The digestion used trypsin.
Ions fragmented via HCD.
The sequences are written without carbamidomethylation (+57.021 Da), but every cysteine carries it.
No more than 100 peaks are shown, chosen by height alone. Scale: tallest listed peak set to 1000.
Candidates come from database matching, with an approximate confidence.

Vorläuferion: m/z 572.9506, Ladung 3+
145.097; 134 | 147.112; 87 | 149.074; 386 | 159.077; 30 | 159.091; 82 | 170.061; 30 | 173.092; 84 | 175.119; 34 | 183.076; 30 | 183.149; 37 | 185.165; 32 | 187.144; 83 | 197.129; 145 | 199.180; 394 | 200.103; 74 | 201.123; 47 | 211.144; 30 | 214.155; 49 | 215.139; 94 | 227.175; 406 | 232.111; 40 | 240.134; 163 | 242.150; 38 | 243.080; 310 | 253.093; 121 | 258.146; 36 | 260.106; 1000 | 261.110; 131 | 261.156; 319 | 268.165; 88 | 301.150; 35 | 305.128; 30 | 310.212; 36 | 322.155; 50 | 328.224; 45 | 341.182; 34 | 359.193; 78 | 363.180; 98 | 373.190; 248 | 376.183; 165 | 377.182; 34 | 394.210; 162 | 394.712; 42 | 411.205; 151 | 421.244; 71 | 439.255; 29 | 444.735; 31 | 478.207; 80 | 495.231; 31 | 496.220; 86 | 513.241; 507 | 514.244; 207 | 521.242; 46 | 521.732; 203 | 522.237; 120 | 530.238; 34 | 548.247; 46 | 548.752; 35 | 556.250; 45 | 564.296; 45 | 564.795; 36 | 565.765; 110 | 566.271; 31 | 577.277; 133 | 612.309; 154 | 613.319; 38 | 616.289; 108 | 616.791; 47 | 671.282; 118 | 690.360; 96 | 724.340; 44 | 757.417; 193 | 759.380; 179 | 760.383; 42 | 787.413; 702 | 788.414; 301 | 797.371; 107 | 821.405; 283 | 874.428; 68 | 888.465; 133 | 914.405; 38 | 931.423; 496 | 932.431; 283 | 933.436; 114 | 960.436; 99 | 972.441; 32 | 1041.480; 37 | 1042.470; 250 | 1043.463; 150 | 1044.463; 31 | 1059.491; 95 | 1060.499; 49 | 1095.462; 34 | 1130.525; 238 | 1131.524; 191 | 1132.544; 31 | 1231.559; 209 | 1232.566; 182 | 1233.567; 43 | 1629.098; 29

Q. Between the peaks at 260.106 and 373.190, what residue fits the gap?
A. Subtraction gives 113.084, which matches the residue mass of leucine or isoleucine (L/I) (113.084).

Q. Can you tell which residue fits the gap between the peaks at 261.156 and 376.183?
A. Here the gap is 115.027, a match for aspartate (D) with its residue mass of 115.027.

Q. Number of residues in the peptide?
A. Residue count: 15.

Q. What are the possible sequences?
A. MQILTAQGDFVHDNK
ID confidence: very strong, 99%
Competing matches: nothing close

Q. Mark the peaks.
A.
  147.112 y1
  261.156 y2
  376.183 y3
  513.241 y4
  612.309 y5
  759.380 y6
  931.423 y8
  1059.491 y9
  530.238 y9^2
  1130.525 y10
  565.765 y10^2
  1231.559 y11
  616.289 y11^2
  260.106 b2
  373.190 b3
  495.231 y4-H2O
  496.220 y4-NH3
  914.405 y8-NH3
  1041.480 y9-H2O
  1042.470 y9-NH3
  521.242 y9-H2O^2
  521.732 y9-NH3^2
  243.080 b2-NH3
  232.111 a2
  145.097 int. TA-CO
  173.092 int. TA
  187.144 int. LT-CO
  197.129 int. LT-H2O
  199.180 int. IL-CO
  200.103 int. AQ
  214.155 int. QI-CO
  215.139 int. LT
  227.175 int. IL
  242.150 int. QI
  253.093 int. HD
  301.150 int. TAQ
  310.212 int. ILT-H2O
  328.224 int. ILT
  261.110 b2 13C
  514.244 y4 13C
  522.237 y9-NH3^2 13C
  566.271 y10^2 13C
  616.791 y11^2 13C
  760.383 y6 13C
  932.431 y8 13C
  933.436 y8 13C2
  1060.499 y9 13C
  1131.524 y10 13C
  1232.566 y11 13C
  1233.567 y11 13C2
Probably co-isolated: GTVTPIVDMGR, charge 2, m/z 573.30; its peaks: b2 159.077, y1 175.119, b3 258.146, b4 359.193, y3 363.180, y4 478.207, y5 577.277, y6 690.360, y7 787.413, y8 888.465